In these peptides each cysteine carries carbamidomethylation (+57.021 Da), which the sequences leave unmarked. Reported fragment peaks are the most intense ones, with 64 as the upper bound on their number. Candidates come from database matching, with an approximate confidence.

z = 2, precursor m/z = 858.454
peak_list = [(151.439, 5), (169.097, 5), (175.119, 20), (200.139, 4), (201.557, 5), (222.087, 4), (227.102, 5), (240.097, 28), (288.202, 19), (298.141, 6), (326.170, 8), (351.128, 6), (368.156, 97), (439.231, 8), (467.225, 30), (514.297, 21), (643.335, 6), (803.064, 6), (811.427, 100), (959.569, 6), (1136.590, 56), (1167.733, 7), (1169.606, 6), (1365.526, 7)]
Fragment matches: 175.119: y1 +R, 288.202: y2 +I, 514.297: y4 +PE, 643.335: y5 +E, 811.427: y7 +PA, 1136.590: y10 +PLD, 240.097: b2 +(-17.03)-QQ, 368.156: b3 +Q, 467.225: b4 +V, 222.087: b2-H2O, 351.128: b3-NH3, 439.231: a4, 169.097: PA internal, 227.102: EP internal, 298.141: PAE internal, 326.170: PLD internal
Hits:
1) (-17.03)-QQQVLPLDPAEPEIR - confident
Mods: cyclisation to pyroglutamate on the N-terminus | Elemental formula: C76H122N20O25 | Monoisotopic mass: 1714.8890 Da | Share of listed intensity explained: 90% | Cleavages seen: 9 of 14 | Protein: Retinoic acid-induced protein 1 (RAI1, Q7Z5J4) | Location: 1562-1576 | Precursor neutral mass: 1714.893 Da

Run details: The sample was obtained from Homo sapiens. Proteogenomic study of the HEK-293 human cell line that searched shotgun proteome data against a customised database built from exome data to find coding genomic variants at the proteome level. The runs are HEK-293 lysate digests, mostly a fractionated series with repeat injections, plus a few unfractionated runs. The sample: strain: HEK-293; material: cells; method: Q Exactive shotgun LC-MS/MS. Digestion of the proteins employed trypsin. Ions fragmented via HCD.